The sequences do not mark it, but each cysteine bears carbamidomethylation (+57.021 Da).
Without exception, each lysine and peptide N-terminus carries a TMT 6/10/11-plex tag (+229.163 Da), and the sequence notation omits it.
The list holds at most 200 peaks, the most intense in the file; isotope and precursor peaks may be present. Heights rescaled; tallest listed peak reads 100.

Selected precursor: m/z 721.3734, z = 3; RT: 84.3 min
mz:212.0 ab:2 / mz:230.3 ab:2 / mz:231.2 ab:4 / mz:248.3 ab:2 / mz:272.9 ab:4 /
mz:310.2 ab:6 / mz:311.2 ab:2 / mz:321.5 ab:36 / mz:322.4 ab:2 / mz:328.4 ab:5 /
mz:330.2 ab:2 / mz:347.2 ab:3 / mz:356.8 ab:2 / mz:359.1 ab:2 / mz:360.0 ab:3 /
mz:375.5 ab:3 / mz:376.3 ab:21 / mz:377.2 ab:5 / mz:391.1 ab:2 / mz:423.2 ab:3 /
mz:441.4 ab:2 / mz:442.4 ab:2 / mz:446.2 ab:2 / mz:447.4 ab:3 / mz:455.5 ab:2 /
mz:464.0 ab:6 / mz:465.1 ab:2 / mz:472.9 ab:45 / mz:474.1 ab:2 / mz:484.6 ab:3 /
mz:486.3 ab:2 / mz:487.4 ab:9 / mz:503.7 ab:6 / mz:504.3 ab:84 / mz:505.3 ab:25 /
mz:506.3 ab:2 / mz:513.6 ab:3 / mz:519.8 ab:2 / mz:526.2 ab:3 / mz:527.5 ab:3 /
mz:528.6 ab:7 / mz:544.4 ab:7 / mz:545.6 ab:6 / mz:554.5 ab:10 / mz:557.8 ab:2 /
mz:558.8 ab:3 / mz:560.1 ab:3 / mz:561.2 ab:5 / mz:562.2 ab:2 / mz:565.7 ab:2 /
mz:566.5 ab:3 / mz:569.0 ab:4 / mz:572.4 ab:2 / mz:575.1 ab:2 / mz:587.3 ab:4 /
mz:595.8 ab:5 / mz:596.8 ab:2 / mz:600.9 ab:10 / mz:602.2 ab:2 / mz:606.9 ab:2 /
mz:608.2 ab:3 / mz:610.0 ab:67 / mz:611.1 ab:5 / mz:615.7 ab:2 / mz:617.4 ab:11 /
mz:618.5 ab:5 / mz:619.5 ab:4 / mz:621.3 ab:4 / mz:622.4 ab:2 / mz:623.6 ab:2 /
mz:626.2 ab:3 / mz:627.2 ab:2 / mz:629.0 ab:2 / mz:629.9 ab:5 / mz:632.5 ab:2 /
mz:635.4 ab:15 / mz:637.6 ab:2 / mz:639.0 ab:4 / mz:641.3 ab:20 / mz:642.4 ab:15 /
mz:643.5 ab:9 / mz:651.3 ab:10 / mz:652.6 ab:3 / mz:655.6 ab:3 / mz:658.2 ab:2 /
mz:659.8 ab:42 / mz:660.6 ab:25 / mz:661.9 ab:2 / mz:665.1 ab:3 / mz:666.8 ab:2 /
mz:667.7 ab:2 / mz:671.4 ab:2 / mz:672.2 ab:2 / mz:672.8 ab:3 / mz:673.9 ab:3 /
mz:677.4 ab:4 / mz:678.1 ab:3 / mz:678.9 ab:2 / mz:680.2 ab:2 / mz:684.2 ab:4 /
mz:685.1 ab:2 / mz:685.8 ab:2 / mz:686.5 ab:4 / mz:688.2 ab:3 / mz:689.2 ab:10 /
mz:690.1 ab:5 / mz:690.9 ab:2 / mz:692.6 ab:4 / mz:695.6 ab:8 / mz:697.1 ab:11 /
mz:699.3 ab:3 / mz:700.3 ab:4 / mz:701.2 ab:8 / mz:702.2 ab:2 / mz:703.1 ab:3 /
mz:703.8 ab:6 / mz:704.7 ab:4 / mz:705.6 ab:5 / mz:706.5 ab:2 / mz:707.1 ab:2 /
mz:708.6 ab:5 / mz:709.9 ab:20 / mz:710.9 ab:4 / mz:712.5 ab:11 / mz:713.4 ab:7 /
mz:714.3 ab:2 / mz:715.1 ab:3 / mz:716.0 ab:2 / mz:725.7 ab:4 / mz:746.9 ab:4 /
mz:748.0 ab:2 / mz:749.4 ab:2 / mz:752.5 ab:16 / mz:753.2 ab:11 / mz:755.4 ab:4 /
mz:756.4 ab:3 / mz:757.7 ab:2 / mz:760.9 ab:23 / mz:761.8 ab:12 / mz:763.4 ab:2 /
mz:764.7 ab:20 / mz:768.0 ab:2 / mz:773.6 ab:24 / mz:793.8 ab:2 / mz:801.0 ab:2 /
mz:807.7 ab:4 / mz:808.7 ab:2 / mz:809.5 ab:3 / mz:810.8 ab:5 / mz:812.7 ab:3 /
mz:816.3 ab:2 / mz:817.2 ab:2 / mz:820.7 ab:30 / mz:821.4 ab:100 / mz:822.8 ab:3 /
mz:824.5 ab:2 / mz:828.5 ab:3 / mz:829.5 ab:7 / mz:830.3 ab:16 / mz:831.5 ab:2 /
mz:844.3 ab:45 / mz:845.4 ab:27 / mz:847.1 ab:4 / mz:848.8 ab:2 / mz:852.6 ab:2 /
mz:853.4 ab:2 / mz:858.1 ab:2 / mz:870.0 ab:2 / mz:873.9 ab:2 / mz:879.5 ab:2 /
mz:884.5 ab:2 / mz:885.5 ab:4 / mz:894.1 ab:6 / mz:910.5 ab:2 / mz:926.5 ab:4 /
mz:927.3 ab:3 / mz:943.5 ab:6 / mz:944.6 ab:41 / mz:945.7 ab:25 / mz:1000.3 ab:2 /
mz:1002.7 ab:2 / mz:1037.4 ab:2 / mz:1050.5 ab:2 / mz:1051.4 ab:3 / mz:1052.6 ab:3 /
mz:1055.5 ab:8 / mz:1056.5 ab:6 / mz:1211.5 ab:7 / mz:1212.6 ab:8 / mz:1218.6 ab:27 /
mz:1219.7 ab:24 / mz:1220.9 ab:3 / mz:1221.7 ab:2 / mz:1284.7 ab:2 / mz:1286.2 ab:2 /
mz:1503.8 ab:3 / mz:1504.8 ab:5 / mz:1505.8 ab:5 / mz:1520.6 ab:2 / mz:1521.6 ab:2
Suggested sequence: SEDPDAPNYPETIQK (99%)
Modifications: only the fixed ones
Calculated mass: 2161.0945 Da
Matched intensity: 43%
Bonds covered: 7 of 14
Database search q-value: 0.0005
Protein's organism: Paratrimastix pyriformis
Precursor neutral mass: 2161.098 Da
Explained peaks: y1 at 376.3; y1 13C at 377.2; y6^2 at 472.9; y2-17 at 487.4; y2 at 504.3; y2 13C at 505.3; y7^2 at 554.5; b9-18^2 at 600.9; b9^2 at 610.0; y3 at 617.4; y3 13C at 618.5; b4-17 at 641.3; y9-17^2 or y9-18^2 at 651.3; y9^2 at 659.8; b5-18 at 755.4; b5-18 13C at 756.4; b12^2 at 773.6; y5-18 at 829.5; b13^2 at 830.3; b6 at 844.3; b6 13C at 845.4; y6 at 944.6; y6 13C at 945.7; b8 at 1055.5; b8 13C at 1056.5; b9 at 1218.6; b9 13C at 1219.7; y11 at 1504.8; y11 13C at 1505.8

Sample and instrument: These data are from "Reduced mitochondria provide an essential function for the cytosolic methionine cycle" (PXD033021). This sample is of Paratrimastix pyriformis origin. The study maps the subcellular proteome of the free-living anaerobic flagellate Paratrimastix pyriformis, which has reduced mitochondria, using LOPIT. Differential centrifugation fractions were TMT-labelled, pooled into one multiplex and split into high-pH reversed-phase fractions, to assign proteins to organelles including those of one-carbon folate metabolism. Sample details: material: cells; tmt channels: differential centrifugation subcellular fractions (LOPIT). Cleavage enzyme: trypsin. Fragment spectra were generated by CID and measured on Orbitrap Fusion. The fragment scans are low resolution (about ±0.5 m/z).